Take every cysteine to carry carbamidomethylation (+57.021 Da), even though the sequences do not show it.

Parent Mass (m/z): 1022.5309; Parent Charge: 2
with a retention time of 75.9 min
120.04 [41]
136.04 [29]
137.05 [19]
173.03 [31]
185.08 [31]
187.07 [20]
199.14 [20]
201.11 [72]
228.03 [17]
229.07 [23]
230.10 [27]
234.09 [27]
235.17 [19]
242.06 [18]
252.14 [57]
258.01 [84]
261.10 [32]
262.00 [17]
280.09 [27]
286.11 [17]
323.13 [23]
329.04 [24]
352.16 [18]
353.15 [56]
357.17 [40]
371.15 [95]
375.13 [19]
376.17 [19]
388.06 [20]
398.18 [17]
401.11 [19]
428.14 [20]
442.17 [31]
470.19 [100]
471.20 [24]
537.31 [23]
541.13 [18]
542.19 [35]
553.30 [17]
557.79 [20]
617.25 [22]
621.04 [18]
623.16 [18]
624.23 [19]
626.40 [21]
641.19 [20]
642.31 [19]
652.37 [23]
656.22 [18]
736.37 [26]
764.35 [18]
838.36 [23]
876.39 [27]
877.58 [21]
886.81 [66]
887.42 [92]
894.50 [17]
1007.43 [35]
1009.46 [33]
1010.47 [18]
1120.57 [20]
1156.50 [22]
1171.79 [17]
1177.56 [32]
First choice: SLAPCLVFFDEIDAITPK[Label:13C(6)15N(2)]
Certainty: 0.99
Theoretical neutral mass: 2043.0478 Da | Mass error: -0.3 ppm | Bond coverage: 10 of 17 | From protein: Ribosome biogenesis ATPase RIX7 (RIX7, Q07844) | Position in protein: 296-313 | Organism: Saccharomyces cerevisiae
Peak labels:
m/z 120.04: Imm-F
m/z 173.03: a(2)
m/z 201.11: b(2)
m/z 234.09: y(2)-H2O
m/z 252.14: y(2)
m/z 353.15: y(3)
m/z 537.31: y(5)
m/z 624.23: b(6)-H2O
m/z 652.37: y(6)
m/z 838.36: y(14)^2
m/z 876.39: y(8)-H2O
m/z 887.42: y(15)^2
m/z 894.50: y(8)
m/z 1009.46: y(9)
m/z 1010.47: y(9) M+1
m/z 1156.50: y(10)

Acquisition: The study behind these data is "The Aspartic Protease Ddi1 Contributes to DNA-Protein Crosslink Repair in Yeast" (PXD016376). Sample organism: Saccharomyces cerevisiae. The sample: material: chromatin fraction. Cleaved with trypsin. Acquired on Orbitrap Fusion with HCD. Low-resolution MS/MS; allow 0.5 m/z on fragment masses.